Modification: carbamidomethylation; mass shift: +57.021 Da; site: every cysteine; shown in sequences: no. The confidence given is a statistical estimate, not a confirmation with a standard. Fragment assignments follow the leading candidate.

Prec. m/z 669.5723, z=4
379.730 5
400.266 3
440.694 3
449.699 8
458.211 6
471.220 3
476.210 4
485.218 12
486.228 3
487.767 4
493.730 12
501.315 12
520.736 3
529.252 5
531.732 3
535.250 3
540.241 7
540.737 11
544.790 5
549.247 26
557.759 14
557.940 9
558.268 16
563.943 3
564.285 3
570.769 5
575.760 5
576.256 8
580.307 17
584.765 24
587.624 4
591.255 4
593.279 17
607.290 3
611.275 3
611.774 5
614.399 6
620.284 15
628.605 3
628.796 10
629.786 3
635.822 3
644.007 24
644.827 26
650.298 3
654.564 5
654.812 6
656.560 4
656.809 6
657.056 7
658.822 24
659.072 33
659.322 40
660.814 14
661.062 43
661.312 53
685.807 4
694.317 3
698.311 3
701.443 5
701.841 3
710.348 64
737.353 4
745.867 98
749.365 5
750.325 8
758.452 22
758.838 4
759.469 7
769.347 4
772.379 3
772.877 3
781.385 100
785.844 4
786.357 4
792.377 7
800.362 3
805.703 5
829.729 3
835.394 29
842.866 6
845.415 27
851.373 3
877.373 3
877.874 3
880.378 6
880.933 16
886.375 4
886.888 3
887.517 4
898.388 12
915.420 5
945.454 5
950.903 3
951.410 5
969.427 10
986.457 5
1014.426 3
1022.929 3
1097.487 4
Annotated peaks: 400.266 [y3 +RPK]; 501.315 [y4 +T]; 614.399 [y5 +L]; 758.452 [y7 +GS]; 379.730 [y7(2+)]; 487.767 [y9(2+) +SE]; 544.790 [y10(2+) +N]; 580.307 [y11(2+) +A]; 644.827 [y12(2+) +E]; 710.348 [y13(2+) +M]; 745.867 [y14(2+) +A]; 781.385 [y15(2+) +A]; 845.415 [y16(2+) +Q]; 563.943 [y16(3+)]; 880.933 [y17(2+) +A]; 587.624 [y17(3+)]; 945.454 [y18(2+) +E]; 749.365 [y21(3+) +REA]; 792.377 [y22(3+) +E]; 835.394 [y23(3+) +E]; 915.420 [b7]; 458.211 [b7(2+)]; 986.457 [b8 +A]; 493.730 [b8(2+)]; 557.759 [b9(2+) +Q]; 593.279 [b10(2+) +A]; 628.796 [b11(2+) +A]; 694.317 [b12(2+) +M]; 758.838 [b13(2+) +E]; 851.373 [b15(2+) +AN]; 635.822 [y12-H2O(2+)]; 701.841 [y13-NH3(2+)]; 737.353 [y14-NH3(2+)]; 772.379 [y15-H2O(2+)]; 772.877 [y15-NH3(2+)]; 698.311 [b5-NH3]; 769.347 [b6-NH3]; 898.388 [b7-NH3]; 449.699 [b7-NH3(2+)]; 969.427 [b8-NH3]; 485.218 [b8-NH3(2+)]; 1097.487 [b9-NH3]; 549.247 [b9-NH3(2+)]; 584.765 [b10-NH3(2+)]; 620.284 [b11-NH3(2+)]; 685.807 [b12-NH3(2+)]; 750.325 [b13-NH3(2+)]; 785.844 [b14-NH3(2+)]; 842.866 [b15-NH3(2+)]; 886.375 [b16-NH3(2+)]; 950.903 [b17-NH3(2+)]; 1022.929 [b19-NH3(2+)]; 486.228 [int. EREA]; 951.410 [b17-NH3(2+) 13C]
Suggested sequence: [+43.0058]-KEEREAEAQAAMEANSEGSLTRPK, uncertain, 50%; alternatively K[+43.0058]EEREAEAQAAMEANSEGSLTRPK, outside chance, 20%
The site of the modification is ambiguous.

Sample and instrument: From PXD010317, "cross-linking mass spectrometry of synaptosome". Organism: Mus musculus. The sample: run type: fraction series; strain: C57BL/6; material: hippocampus; extract: synaptosome fraction; treatment: DSSO cross-linking; fraction: SCX fraction 18. The proteins underwent trypsin digestion. Fragmentation was carried out by CID, with LTQ Orbitrap Elite as the instrument.